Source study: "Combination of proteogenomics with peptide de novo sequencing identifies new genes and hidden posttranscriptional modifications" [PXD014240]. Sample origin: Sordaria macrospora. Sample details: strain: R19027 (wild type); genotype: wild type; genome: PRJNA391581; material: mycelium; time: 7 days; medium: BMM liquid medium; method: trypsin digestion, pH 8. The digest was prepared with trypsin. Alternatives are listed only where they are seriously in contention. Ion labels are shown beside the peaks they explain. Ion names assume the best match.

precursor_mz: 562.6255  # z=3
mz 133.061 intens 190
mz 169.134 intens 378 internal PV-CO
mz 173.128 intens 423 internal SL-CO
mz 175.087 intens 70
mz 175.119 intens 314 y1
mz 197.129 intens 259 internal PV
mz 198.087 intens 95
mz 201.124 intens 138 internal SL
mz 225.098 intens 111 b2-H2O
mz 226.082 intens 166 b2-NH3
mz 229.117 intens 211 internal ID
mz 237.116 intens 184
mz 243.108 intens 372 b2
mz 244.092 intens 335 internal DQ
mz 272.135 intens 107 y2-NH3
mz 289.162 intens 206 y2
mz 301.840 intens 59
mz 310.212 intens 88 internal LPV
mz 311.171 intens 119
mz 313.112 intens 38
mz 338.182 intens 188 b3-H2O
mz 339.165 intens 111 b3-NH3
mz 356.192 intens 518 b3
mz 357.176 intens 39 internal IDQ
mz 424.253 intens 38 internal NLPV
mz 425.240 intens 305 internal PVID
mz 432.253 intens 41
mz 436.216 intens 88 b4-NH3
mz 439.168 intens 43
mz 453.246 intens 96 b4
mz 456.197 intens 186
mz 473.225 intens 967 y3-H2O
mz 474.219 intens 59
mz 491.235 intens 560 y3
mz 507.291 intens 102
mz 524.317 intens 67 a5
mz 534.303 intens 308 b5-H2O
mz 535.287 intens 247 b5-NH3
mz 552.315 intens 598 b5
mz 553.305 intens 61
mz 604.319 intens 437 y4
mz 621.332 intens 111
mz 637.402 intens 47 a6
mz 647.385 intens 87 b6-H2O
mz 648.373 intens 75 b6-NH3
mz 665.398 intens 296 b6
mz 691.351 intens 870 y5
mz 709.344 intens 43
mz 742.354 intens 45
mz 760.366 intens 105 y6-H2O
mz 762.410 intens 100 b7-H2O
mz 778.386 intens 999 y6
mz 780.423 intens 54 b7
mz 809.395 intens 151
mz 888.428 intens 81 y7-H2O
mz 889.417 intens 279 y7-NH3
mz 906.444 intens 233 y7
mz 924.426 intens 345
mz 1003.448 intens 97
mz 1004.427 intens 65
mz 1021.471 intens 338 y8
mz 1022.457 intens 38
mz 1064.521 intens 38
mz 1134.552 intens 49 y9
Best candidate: QNLPVIDQSSLW[Oxidation]NR
Probability correct: 0.90
Modifications: oxidation on W12 | Chemical formula: C73H116N22O24 | Monoisotopic mass: 1684.8533 Da | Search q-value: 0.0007 | Source protein: Translation elongation factor IF5A C-terminal domain-containing protein (SMACR_01601, A0A8S8ZZ67) | Location: 127-140 | Taxon: Sordaria macrospora | Observed mass: 1684.855 Da | Stretches of unproven order: Q1-N2